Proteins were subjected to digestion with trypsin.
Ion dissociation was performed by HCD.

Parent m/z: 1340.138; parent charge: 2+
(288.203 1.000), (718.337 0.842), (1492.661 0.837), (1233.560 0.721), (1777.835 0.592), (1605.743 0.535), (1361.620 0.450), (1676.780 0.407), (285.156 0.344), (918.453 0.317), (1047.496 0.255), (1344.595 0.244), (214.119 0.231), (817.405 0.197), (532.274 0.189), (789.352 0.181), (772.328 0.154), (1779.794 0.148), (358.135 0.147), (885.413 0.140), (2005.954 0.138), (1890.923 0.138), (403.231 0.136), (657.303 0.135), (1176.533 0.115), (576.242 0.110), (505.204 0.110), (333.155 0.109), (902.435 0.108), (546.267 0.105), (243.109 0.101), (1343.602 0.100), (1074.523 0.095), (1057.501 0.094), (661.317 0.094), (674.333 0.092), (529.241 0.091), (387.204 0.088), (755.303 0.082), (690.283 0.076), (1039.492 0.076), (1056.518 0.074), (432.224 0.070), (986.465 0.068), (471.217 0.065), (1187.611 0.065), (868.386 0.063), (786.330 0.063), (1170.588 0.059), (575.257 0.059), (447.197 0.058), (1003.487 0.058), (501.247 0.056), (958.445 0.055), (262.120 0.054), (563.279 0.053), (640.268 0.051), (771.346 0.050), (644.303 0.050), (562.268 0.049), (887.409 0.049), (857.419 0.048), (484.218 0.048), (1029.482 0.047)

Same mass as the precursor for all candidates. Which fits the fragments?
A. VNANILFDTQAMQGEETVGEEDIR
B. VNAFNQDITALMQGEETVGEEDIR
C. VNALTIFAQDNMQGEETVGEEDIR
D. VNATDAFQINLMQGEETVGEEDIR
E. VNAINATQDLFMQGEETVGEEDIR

Choose B, VNAFNQDITALMQGEETVGEEDIR. Series b and y, matched ions: 15 for A, 26 for B, 15 for C, 17 for D and 15 for E.

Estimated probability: 0.99
Labelled peaks: 214.119 (b2+); 243.109 (int(NQ)); 262.120 (int(FN)); 285.156 (b3+); 288.203 (y2+); 333.155 (int(NAF)); 358.135 (int(NQD)); 403.231 (y3+); 432.224 (b4+); 447.197 (int(NAFN)); 471.217 (int(NQDI)); 505.204 (int(FNQD)); 529.241 (b5-NH3+); 532.274 (y4+); 546.267 (b5+); 657.303 (b6-NH3+); 661.317 (y5+); 718.337 (y6+); 771.346 (b7-H2O+); 772.328 (b7-NH3+); 789.352 (b7+); 817.405 (y7+); 885.413 (b8-NH3+); 902.435 (b8+); 918.453 (y8+); 986.465 (b9-NH3+); 1003.487 (b9+); 1029.482 (y9-H2O+); 1047.496 (y9+); 1056.518 (b10-H2O+); 1057.501 (b10-NH3+); 1074.523 (b10+); 1170.588 (b11-NH3+); 1176.533 (y10+); 1187.611 (b11+); 1233.560 (y11+); 1343.602 (y12-H2O+); 1344.595 (y12-NH3+); 1361.620 (y12+); 1492.661 (y13+); 1605.743 (y14+); 1676.780 (y15+); 1777.835 (y16+); 1890.923 (y17+); 2005.954 (y18+)